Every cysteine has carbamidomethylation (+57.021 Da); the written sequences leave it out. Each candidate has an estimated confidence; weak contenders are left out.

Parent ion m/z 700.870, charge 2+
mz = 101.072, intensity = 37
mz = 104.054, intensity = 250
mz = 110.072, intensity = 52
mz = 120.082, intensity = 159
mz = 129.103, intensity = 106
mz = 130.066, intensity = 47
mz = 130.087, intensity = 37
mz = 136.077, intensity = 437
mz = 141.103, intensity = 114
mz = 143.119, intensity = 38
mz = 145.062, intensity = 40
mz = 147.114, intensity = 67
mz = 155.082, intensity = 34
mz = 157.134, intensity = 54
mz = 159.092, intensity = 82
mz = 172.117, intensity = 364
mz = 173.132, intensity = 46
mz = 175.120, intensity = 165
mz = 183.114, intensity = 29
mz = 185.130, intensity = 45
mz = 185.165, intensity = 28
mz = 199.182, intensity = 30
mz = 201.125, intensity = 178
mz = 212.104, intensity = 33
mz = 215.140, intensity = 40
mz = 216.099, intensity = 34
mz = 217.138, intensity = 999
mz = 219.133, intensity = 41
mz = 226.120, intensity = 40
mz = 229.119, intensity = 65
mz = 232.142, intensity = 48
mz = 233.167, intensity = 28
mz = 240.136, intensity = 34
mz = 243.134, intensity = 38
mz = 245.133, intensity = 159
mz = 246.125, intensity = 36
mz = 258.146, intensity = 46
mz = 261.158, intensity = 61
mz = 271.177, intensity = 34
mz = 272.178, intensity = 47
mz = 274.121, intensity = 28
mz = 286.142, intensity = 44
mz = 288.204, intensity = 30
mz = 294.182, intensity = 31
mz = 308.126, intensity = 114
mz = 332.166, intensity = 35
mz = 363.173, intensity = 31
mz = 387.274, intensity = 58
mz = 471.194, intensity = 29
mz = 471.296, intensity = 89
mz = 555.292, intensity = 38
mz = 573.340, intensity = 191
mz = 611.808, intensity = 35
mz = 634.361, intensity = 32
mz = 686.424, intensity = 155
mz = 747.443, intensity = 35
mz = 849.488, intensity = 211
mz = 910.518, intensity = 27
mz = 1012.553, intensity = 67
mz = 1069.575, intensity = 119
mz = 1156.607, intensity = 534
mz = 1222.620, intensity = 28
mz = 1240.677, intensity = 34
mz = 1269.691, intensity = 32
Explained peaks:
- imm. M, 104.054
- imm. Y, 136.077
- internal SG, 145.062
- y1+, 175.120
- internal IS-H2O, 183.114
- internal IS, 201.125
- a2+, 217.138
- internal EV, 229.119
- internal ISG-H2O, 240.136
- b2+, 245.133
- internal ISG, 258.146
- y2-NH3+, 271.177
- internal GEV, 286.142
- y2+, 288.204
- internal SGY, 308.126
- b3+, 332.166
- y3+, 387.274
- internal SGYY, 471.194
- y5+, 573.340
- y6+, 686.424
- y7+, 849.488
- y8+, 1012.553
- y9+, 1069.575
- y10+, 1156.607
- y11+, 1269.691
Putative peptide: MISGYYLGEVLR
Posterior probability: 0.99
Mods: none
Calculated mass: 1399.7170 Da
Intensity explained: 65%
Backbone bonds with an ion: 10 of 11
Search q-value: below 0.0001
From protein: Hexokinase-2 (HXK2, P83776)
Species: Candida albicans
Order taken from the database: G8-E9

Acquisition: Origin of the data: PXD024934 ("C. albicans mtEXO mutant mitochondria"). The sample was prepared from Candida albicans. Recorded for this sample: material: isolated mitochondria; extract: FASP trypsin digest. The digestion used trypsin. Instrument: LTQ Orbitrap Elite (fragmentation by HCD).